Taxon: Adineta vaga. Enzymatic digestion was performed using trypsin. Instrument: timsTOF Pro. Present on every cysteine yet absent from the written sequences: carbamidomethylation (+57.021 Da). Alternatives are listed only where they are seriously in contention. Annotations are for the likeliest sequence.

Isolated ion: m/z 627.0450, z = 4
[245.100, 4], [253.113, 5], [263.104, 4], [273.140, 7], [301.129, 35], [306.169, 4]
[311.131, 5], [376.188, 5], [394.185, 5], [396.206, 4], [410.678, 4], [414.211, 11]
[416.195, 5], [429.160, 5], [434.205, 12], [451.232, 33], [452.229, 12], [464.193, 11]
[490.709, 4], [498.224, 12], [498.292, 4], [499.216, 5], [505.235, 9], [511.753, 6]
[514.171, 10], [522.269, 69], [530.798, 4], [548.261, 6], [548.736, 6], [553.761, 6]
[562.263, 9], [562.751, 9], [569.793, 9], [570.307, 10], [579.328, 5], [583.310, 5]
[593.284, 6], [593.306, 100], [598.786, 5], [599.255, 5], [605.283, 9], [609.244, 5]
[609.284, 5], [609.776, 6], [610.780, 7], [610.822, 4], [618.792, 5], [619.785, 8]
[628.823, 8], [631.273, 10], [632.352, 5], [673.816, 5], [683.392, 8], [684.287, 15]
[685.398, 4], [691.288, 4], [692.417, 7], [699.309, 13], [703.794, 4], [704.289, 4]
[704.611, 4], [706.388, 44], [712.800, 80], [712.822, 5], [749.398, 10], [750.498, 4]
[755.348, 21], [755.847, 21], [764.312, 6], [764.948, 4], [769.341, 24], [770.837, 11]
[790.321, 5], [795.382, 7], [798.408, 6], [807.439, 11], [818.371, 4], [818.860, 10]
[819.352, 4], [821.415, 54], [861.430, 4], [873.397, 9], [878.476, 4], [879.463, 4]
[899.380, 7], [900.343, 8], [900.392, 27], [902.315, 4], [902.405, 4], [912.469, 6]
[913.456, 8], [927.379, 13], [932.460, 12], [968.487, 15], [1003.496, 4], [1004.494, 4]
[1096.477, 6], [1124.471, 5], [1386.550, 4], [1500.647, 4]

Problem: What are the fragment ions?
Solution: y(3) +FER 451.232, y(4) +A 522.269, y(5) +A 593.306, y(6) +L 706.388, y(7) +D 821.415, y(8) +F 968.487, y(10)++ +GI 569.793, b(2) +YH 301.129, b(3) +I 414.211, b(6) +DCT 790.321, b(7) +H 927.379, b(7)++ 464.193, b(11)++ 684.287, b(12)++ +G 712.800, b(13)++ +I 769.341, b(15)++ +FD 900.392, y(3)-NH3 434.205, y(4)-NH3 505.235, y(11)-NH3++ 618.792, b(3)-H2O 396.206, b(12)-H2O++ 703.794, a(2) 273.140, a(7) 899.380, int(FD) 263.104, int(IFD) 376.188, int(PVEDG) 498.224, int(DCTH) 514.171

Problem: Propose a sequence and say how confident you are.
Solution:
* YHIDCTHPVEDGIFDLAAFER 0.99

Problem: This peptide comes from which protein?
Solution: Large ribosomal subunit protein eL22 (XAT740_LOCUS39844, A0A815TR77, Adineta ricciae), residues 109 to 129.